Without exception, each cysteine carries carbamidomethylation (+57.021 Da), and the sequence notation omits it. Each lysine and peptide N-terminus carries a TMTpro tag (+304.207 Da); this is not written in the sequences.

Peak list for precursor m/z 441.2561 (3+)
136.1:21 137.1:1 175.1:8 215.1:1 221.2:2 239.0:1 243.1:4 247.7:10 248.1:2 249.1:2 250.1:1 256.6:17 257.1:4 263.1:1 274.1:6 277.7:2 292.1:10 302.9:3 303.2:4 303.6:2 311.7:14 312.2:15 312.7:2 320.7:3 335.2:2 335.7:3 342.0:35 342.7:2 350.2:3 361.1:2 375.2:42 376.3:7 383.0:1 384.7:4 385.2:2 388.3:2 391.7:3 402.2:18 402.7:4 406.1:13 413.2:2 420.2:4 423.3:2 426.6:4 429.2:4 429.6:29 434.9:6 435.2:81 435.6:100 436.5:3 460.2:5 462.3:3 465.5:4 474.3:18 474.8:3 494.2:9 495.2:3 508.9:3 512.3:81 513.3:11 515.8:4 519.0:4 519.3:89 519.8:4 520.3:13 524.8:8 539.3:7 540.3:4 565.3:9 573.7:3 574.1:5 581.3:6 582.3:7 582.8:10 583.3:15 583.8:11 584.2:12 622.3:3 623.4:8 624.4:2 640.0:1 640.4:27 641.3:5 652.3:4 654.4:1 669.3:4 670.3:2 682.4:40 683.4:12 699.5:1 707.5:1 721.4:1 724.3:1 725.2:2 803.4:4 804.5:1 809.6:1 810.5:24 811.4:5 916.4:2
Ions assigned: precursor-H2O(3+) = 435.6 | b2 = 519.3 | y4 = 512.3 | y3 = 375.2 | b3 = 682.4 | b3(2+) = 342.0 | y5 = 640.4 | b4 = 810.5 | Y immonium = 136.1 | b5(2+) = 474.3 | y6(2+) = 402.2 | y4(2+) = 256.6 | y5-H2O(2+) = 311.7 | b1 or b4(2+) = 406.1 | b3 13C = 683.4 | y4 13C = 513.3 | y4-H2O(2+) = 247.7 | b7-H2O(2+) = 565.3 | y4-H2O = 494.2 | b6(2+) = 524.8 | y1 = 175.1 | y3 13C = 376.3 | y2 = 274.1 | b4 13C = 811.4 | y5 13C = 641.3 | y6 = 803.4 | y5-H2O = 622.3 | y5(2+) = 320.7 | y6 13C = 804.5
Hits:
* TLYQHTVR (confidence 99%)
Modifications: only the fixed ones; Elemental formula: C53[13C]7H97N15[15N]2O16; Precursor mass error: -0.8 ppm; Matched intensity: 63%; Backbone bonds with an ion: 6 of 7; Neutral mass: 1320.746 Da

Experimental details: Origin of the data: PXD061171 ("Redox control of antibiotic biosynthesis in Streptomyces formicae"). The biological source of the sample is Streptomyces formicae. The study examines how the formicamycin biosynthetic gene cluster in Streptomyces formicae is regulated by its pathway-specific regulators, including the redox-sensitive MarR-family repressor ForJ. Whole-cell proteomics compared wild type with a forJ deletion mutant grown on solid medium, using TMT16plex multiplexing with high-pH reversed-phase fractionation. Cleavage enzyme: trypsin. Spectra were acquired by CID fragmentation; the instrument was Orbitrap Eclipse. Fragment m/z values are accurate only to about 0.5.